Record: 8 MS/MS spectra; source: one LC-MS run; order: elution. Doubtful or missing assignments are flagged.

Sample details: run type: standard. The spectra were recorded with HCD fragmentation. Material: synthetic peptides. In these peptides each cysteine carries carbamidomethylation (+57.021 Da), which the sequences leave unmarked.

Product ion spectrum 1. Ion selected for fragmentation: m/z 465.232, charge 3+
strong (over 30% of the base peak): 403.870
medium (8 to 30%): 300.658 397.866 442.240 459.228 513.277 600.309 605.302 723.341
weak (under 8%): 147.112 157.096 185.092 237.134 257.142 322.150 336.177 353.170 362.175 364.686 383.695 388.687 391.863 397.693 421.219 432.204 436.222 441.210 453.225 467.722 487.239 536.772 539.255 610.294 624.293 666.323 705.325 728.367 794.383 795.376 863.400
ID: SPHVTGSGASAGTHK (confident)
Modified residues: none
Precursor neutral mass: 1392.674 Da
Annotated peaks: y1 at 147.112, a2 at 157.096, b2 at 185.092, HV internal at 237.134, y5 2+ at 257.142, y6 2+ at 300.658, b3 at 322.150, y7 2+ at 336.177, b8-H2O 2+ at 353.170, b8 2+ at 362.175, y8 2+ at 364.686, b9-H2O 2+ at 388.687, b9 2+ at 397.693, y13 3+ at 403.870, b4 at 421.219, b10-H2O 2+ at 432.204, y14 3+ at 436.222, b10 2+ at 441.210, y4 at 442.240, prec-H2O 3+ at 459.228, b11-H2O 2+ at 467.722, y11 2+ at 487.239, y5 at 513.277, y12 2+ at 536.772, y6 at 600.309, y13 2+ at 605.302, b14 2+ at 624.293, b7 at 666.323, b8-H2O at 705.325, b8 at 723.341, y8 at 728.367, b9 at 794.383, b10-H2O at 863.400

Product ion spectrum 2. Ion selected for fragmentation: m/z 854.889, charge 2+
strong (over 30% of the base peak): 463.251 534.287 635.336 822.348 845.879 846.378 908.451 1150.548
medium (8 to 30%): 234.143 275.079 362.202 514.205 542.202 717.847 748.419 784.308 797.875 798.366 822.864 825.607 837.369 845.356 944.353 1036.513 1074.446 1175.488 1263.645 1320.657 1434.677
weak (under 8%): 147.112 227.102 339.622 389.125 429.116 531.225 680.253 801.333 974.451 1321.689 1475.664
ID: GGCNGLNQCLTATQSK (confident)
Modified residues: only the fixed ones
Precursor neutral mass: 1707.763 Da
Annotated peaks: y1 at 147.112, y2 at 234.143, b3 at 275.079, y3 at 362.202, b4 at 389.125, b5-NH3 at 429.116, y4 at 463.251, y5 at 534.287, b6-NH3 at 542.202, y6 at 635.336, y13 2+ at 717.847, y7 at 748.419, b8-NH3 at 784.308, y14 2+ at 797.875, b8 at 801.333, prec-H2O 2+ at 845.879, prec-NH3 2+ at 846.378, y8 at 908.451, b9-NH3 at 944.353, y9 at 1036.513, b10 at 1074.446, y10 at 1150.548, b11 at 1175.488, y11 at 1263.645, y12 at 1320.657, y13 at 1434.677, b14 at 1475.664

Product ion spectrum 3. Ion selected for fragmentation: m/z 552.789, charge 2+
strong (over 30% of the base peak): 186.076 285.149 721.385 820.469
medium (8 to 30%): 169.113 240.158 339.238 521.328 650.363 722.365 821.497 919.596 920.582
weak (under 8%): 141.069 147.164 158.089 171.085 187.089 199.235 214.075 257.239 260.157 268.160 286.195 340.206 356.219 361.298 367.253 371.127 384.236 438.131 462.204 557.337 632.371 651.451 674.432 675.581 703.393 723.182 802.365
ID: ANVVAECTLK (possible)
Precursor neutral mass: 1103.563 Da
Annotated peaks: a2 at 158.089

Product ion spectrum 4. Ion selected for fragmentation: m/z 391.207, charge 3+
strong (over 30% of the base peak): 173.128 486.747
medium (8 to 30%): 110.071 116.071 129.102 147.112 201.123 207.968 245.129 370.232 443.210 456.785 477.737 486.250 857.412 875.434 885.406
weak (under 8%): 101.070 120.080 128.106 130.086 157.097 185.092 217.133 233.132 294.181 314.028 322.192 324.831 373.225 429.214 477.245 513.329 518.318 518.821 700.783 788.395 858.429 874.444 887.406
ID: TVPSDFHQIK (probable)
Modified residues: none
Precursor neutral mass: 1170.599 Da
Annotated peaks: immonium Q at 101.070, immonium H at 110.071, immonium F at 120.080, y1-H2O at 129.102, y1-NH3 at 130.086, y1 at 147.112, PS-CO internal at 157.097, a2 at 173.128, PS internal at 185.092, b2 at 201.123, y7-NH3 2+ at 429.214, y8-H2O 2+ at 477.245, y8-NH3 2+ at 477.737, y8 2+ at 486.250, y7-NH3 at 857.412, y7 at 874.444

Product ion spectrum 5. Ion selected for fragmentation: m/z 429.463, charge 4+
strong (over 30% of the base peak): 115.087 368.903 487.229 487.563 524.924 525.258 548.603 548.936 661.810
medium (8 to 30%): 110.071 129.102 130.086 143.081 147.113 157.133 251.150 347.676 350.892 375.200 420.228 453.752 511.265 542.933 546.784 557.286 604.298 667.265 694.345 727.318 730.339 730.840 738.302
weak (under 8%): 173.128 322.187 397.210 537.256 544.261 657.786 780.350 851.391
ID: AALHDDADLVHHCIK (confident)
Modified residues: only the fixed ones
Precursor neutral mass: 1713.823 Da
Annotated peaks: immonium H at 110.071, a2 at 115.087, y1-H2O at 129.102, y1-NH3 at 130.086, b2 at 143.081, y1 at 147.113, LH internal at 251.150, ALH internal at 322.187, y5 2+ at 347.676, y6 2+ at 397.210, y3 at 420.228, y7 2+ at 453.752, y12 3+ at 487.229, y12 3+ isotope at 487.563, y8 2+ at 511.265, y13 3+ at 524.924, y13 3+ isotope at 525.258, y9 2+ at 546.784, y14 3+ at 548.603, y14 3+ isotope at 548.936, y4 at 557.286, y10 2+ at 604.298, y11 2+ at 661.810, y5 at 694.345, y12 2+ at 730.339, y12 2+ isotope at 730.840

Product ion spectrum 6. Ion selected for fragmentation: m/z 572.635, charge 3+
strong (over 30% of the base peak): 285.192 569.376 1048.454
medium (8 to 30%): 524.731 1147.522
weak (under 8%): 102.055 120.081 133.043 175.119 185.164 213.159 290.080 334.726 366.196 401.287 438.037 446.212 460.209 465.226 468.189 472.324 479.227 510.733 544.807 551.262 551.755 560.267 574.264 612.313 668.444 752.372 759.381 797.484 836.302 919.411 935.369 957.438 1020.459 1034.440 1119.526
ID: LVDHFFCEVPALLR (confident)
Modified residues: only the fixed ones
Precursor neutral mass: 1714.883 Da
Annotated peaks: immonium E at 102.055, immonium F at 120.081, immonium C(cam) at 133.043, y1 at 175.119, a2 at 185.164, b2 at 213.159, y5 2+ at 285.192, CE internal at 290.080, y6 2+ at 334.726, y3 at 401.287, b7 2+ at 460.209, y4 at 472.324, b8 2+ at 524.731, y5 at 569.376, b9 2+ at 574.264, b5 at 612.313, y6 at 668.444, y12 2+ at 752.372, b6 at 759.381, y7 at 797.484, b7 at 919.411, a8 at 1020.459, b8 at 1048.454, a9 at 1119.526, b9 at 1147.522

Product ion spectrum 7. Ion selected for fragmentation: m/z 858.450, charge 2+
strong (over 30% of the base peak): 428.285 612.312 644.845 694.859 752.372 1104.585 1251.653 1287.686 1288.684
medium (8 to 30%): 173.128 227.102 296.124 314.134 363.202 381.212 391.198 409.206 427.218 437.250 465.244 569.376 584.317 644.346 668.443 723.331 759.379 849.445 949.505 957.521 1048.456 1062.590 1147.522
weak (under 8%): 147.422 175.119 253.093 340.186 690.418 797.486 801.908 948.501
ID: LVDHFFCEVPALLR (confident)
Modified residues: only the fixed ones
Precursor neutral mass: 1714.885 Da
Annotated peaks: y1 at 175.119, DH internal at 253.093, a4 at 437.250, b4 at 465.244, y5 at 569.376, a5 at 584.317, b5 at 612.312, y6 at 668.443, y11 2+ at 694.859, y12 2+ at 752.372, b6 at 759.379, y7 at 797.486, y13 2+ at 801.908, prec-H2O 2+ at 849.445, y8 at 957.521, b8 at 1048.456, y9 at 1104.585, b9 at 1147.522, y10 at 1251.653

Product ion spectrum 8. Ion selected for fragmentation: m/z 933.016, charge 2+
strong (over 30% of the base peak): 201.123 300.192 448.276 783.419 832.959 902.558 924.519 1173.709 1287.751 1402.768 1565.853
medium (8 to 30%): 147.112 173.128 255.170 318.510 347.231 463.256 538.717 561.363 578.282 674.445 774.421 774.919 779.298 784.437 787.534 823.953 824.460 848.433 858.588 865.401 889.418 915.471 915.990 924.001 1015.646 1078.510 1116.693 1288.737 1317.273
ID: SLVYDNGTLDILITTVK (confident)
Modified residues: none
Precursor neutral mass: 1864.017 Da
Annotated peaks: y1 at 147.112, a2 at 173.128, b2 at 201.123, b3 at 300.192, y3 at 347.231, y4 at 448.276, b4 at 463.256, y5 at 561.363, b5 at 578.282, y6 at 674.445, y14-H2O 2+ at 774.421, y14-NH3 2+ at 774.919, y14 2+ at 783.419, y7 at 787.534, y15-H2O 2+ at 823.953, y15-NH3 2+ at 824.460, y15 2+ at 832.959, y8 at 902.558, prec-H2O 2+ at 924.001, prec-NH3 2+ at 924.519, y9 at 1015.646, b10 at 1078.510, y10 at 1116.693, y11 at 1173.709, y12 at 1287.751, y13 at 1402.768, y14 at 1565.853